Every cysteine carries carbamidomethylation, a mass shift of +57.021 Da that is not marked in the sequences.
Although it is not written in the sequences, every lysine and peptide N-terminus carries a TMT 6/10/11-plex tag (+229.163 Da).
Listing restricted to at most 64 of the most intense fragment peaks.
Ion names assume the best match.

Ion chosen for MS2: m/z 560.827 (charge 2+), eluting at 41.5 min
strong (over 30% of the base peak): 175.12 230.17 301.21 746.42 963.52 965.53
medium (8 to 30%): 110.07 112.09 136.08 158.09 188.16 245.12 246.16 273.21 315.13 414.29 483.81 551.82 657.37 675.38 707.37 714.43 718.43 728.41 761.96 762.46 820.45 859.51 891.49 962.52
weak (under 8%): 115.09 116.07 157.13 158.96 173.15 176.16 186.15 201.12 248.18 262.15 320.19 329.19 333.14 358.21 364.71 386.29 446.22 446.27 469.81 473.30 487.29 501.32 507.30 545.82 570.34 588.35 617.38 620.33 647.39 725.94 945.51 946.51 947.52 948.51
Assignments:
- tag ion, 230.17
- y1, 175.12
- b6, 746.42
- b1, 301.21
- b5, 675.38
- y2-17, 245.12
- y1-17, 158.09
- precursor-18^2, 551.82
- a1, 273.21
- y7, 707.37
- y8, 820.45
- b2, 414.29
- b5-18, 657.37
- b7, 859.51
- a6, 718.43
- b6-18, 728.41
- imm. R-17, 112.09
- b4, 588.35
- b3, 501.32
- y2, 262.15
- y6, 620.33
- a2, 386.29
- b4-18, 570.34
- y3-17, 358.21
- y4, 446.27
- a5, 647.39
- int. SSSA, 333.14
- int. IS, 201.12
Proposed peptide: AISSSAISR [0.99]
Modifications: only the fixed ones
Intensity explained: 61%
Bond coverage: 8 of 8
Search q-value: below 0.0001
From protein: Cleavage and polyadenylation specificity factor subunit 6 (Cpsf6, Q6NVF9)
Taxon: Mus musculus
Order taken from the database: none

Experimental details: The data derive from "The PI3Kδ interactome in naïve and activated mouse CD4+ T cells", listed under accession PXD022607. Species of origin: Mus musculus. Experimental condition: material: CD4+ T cell blasts; extract: streptavidin affinity purification; mixed: p110δ-AviTag vs control pull-down, unstimulated vs TCR-stimulated. Enzymatic digestion was performed using trypsin. The instrument was Q Exactive Plus, and the fragmentation method was HCD.